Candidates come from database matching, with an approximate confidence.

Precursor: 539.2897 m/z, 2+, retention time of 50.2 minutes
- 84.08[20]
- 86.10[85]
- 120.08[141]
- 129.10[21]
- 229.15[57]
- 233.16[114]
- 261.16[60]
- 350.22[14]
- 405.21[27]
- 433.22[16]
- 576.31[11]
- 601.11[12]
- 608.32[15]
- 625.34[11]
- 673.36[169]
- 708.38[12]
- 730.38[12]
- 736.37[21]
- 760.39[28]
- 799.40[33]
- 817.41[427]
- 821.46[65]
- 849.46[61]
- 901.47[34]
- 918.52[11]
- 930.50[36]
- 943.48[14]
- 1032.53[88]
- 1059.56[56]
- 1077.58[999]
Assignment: FLGSPLRGGSS 0.99
Modifications: none
Chemical formula: C47H76N14O15
Calculated mass: 1076.5615 Da
Intensity explained: 42%
Bond coverage: 5 of 10
Protein match: Ephrin-A4 (EFNA4, P52798)
Location: 15-25
Measured neutral mass: 1076.565 Da
Order not fixed by the main ion series: L6-S11
Peak assignments:
817.41 → y9
673.36 → y7
120.08 → imm(F)
233.16 → a2
86.10 → imm(L/I)
261.16 → b2
930.50 → y10
799.40 → y9-H2O
760.39 → y8
405.21 → b4
576.31 → y6

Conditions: Sample from Homo sapiens. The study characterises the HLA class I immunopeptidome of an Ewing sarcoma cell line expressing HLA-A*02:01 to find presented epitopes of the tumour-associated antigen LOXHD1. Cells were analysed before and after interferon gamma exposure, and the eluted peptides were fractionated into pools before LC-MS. Digestion: none; peptides measured without protease treatment. Mass spectrometer: Orbitrap Fusion.